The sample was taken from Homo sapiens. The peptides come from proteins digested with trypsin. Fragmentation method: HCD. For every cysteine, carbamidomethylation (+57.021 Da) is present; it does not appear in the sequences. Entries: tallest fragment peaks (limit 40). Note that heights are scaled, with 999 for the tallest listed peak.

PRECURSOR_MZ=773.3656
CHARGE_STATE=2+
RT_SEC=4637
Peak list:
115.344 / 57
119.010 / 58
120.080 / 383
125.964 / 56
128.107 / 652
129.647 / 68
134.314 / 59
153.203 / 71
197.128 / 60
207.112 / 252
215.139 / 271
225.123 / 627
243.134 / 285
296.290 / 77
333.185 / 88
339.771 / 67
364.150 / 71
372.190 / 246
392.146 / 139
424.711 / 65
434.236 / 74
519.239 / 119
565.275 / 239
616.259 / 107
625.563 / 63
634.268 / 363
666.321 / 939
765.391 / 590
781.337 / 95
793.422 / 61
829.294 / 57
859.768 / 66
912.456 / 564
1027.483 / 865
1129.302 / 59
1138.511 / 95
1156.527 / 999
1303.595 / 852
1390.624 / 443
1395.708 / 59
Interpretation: (ac)-LSFEDFVTMTASR (0.99)
Modifications: acetylation on the N-terminus
Chemical formula: C68H104N16O23S
Mass error: -0.9 ppm
Matched intensity: 88%
Bonds covered: 10 of 12
Organism: Homo sapiens
Order not shown by the fragments: A11-R13
Fragment matches: 1156.527 y10, 666.321 y6, 1027.483 y9, 1303.595 y11, 128.107 a1, 225.123 b2-18, 765.391 y7, 912.456 y8, 1390.624 y12, 120.080 F immonium, 634.268 b5, 243.134 b2, 215.139 a2, 372.190 b3-18, 565.275 y5, 392.146 internal FED, 519.239 b4, 616.259 b5-18, 781.337 b6, 1138.511 y10-18, 333.185 y3, 434.236 y4, 364.150 internal SFE